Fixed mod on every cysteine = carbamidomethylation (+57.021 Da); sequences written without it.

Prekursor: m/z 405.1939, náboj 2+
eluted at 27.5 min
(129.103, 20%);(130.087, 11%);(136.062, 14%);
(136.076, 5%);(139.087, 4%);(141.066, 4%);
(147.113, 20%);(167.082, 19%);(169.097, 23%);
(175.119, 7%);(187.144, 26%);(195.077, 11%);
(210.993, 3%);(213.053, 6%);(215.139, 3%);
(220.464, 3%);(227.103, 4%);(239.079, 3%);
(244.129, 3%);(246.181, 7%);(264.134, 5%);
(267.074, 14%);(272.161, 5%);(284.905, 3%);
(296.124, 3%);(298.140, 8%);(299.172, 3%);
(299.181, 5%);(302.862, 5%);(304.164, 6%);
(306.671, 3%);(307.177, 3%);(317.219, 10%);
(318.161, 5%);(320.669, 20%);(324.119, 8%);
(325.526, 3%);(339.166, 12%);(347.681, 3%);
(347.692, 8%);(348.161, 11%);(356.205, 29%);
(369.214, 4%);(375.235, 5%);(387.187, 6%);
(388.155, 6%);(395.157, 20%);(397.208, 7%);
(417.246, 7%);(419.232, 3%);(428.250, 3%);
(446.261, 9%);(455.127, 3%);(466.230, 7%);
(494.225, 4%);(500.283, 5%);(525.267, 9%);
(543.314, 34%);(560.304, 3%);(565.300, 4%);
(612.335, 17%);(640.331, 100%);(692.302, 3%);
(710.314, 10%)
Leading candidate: VS[Phospho]PEAVK - 0.99
PTMs: phosphorylation on S2
Formula: C32H57N8O14P
Precursor error: +0.1 ppm
Explained intensity: 39%
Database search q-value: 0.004
Protein match: Protein phosphatase 1A (PPM1A, P35813)
Taxon: Homo sapiens
Observed mass: 808.373 Da
Stretches of unproven order: none
Identified fragments: 129.103 (y1-H2O) | 130.087 (y1-NH3) | 147.113 (y1) | 169.097 (b2-H3PO4) | 239.079 (a2) | 246.181 (y2) | 267.074 (b2) | 272.161 (y5++) | 298.140 (PEA internal) | 306.671 (y6-H3PO4++) | 317.219 (y3) | 356.205 (p-H3PO4++) | 397.208 (PEAV internal) | 428.250 (y4-H2O) | 446.261 (y4) | 466.230 (b5-H3PO4) | 543.314 (y5) | 565.300 (b6-H3PO4) | 612.335 (y6-H3PO4) | 692.302 (y6-H2O) | 710.314 (y6)

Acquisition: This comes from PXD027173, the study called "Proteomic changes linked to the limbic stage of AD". The sample originates from Homo sapiens. The sample: material: brain tissue, entorhinal cortex; clinical group: Alzheimer's disease (Braak stage III-IV); extract: Fe(III)-IMAC phosphopeptide enrichment. Digestion enzyme: trypsin. Instrument: Q Exactive HF (fragmentation by HCD).